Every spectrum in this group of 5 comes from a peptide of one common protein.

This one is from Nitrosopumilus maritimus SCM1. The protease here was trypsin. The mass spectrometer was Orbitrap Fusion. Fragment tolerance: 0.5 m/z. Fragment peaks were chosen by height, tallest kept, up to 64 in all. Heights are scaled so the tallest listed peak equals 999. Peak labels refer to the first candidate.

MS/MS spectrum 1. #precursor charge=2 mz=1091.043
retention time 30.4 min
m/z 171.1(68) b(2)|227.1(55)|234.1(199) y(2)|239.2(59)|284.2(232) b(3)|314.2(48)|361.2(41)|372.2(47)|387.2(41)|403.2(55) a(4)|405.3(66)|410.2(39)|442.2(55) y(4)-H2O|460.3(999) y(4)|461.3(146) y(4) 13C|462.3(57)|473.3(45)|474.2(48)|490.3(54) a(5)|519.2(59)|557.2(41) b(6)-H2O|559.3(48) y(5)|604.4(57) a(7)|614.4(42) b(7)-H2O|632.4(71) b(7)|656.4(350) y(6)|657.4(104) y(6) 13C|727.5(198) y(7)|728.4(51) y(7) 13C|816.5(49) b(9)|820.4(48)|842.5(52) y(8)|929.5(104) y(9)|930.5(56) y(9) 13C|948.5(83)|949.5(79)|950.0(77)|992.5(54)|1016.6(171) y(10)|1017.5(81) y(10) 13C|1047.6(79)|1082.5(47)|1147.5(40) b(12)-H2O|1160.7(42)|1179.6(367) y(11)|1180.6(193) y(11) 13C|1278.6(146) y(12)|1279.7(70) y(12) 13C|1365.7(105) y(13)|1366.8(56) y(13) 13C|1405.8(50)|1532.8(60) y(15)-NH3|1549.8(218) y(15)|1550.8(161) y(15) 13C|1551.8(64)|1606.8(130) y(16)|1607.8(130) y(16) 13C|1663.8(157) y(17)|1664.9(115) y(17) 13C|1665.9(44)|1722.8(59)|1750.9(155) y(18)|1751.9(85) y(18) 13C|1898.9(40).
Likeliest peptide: GIIFSGGPSSVYSSDAPVPESK
Confidence in the match: 0.99

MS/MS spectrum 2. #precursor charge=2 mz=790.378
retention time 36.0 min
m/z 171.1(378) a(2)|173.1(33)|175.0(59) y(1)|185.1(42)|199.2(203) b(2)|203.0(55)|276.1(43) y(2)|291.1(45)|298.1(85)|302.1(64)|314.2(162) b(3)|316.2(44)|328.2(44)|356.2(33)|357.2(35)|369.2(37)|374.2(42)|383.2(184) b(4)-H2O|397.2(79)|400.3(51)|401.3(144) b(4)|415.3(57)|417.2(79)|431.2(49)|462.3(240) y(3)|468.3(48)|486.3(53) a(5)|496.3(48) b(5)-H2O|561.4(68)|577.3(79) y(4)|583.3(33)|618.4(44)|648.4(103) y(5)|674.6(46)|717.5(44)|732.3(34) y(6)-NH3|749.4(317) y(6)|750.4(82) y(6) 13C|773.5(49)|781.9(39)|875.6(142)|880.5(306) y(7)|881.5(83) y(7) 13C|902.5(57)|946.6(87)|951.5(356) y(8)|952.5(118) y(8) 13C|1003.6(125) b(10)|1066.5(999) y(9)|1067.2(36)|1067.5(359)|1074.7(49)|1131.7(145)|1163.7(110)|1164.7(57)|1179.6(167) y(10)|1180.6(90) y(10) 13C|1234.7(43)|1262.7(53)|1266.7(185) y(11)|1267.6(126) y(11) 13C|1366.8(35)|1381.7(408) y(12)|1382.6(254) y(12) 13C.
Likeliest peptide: VVDSIDAMTADWTR
Confidence in the match: 0.99

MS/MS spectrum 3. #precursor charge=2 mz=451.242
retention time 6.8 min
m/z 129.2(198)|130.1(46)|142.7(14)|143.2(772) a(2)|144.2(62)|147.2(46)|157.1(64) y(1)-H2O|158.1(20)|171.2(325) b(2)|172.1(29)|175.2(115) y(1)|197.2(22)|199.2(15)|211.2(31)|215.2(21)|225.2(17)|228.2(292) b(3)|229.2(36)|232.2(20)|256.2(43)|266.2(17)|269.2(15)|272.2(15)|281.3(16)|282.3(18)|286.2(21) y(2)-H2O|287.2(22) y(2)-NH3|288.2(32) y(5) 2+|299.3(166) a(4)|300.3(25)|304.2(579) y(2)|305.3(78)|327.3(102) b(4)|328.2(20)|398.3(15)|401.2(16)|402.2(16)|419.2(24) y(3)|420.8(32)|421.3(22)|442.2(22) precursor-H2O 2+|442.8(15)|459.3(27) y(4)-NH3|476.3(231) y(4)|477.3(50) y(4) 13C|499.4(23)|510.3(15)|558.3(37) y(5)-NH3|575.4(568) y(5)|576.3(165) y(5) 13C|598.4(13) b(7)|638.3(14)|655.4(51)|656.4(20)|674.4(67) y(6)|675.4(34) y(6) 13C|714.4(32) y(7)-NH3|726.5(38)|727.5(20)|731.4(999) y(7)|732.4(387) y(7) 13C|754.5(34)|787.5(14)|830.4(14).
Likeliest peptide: AVGVVGDER
Confidence in the match: 0.99

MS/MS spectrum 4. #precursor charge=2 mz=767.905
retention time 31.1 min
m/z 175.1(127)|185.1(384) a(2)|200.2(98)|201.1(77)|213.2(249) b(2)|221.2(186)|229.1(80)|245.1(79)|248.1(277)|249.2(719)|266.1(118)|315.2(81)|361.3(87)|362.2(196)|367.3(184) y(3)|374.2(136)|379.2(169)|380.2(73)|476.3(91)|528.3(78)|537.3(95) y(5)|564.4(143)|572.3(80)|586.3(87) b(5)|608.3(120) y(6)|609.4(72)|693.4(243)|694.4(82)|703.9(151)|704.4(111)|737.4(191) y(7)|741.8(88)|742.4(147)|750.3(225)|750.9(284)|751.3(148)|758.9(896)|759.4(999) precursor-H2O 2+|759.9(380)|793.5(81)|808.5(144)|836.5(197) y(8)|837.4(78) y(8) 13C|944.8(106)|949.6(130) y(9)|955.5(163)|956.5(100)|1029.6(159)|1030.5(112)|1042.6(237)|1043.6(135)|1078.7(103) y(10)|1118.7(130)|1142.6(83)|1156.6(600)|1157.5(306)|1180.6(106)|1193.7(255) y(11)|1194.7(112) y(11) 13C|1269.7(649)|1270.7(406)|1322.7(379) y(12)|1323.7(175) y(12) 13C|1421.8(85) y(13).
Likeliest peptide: IVEDELVEAGLYGK
Confidence in the match: 0.99

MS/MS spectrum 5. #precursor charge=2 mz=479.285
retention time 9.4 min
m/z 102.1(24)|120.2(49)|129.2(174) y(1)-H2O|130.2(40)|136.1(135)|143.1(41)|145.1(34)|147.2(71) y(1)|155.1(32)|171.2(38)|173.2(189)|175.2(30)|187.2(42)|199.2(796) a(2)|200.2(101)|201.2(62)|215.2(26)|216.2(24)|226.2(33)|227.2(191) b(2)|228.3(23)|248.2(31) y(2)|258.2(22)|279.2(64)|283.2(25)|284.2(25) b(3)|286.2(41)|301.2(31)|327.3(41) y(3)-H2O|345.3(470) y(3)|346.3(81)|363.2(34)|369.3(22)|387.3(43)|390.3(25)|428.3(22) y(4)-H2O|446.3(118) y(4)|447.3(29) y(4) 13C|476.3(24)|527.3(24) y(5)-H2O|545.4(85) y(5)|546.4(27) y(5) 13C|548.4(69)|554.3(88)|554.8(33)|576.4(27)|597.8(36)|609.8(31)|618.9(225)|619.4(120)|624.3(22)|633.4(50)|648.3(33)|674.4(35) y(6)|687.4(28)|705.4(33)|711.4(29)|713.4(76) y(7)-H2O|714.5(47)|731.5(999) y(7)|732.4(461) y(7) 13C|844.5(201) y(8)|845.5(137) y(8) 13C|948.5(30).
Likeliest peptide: IIGEVTPTK
Confidence in the match: 0.99

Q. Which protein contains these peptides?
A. GMP synthase [glutamine-hydrolyzing] (guaA, A9A5Z1).

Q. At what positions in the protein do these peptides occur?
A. GIIFSGGPSSVYSSDAPVPESK (47-68), IIGEVTPTK (394-402), IVEDELVEAGLYGK (412-425), AVGVVGDER (438-446), VVDSIDAMTADWTR (456-469).

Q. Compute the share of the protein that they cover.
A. Sequence coverage is 13% (68 of 507 residues).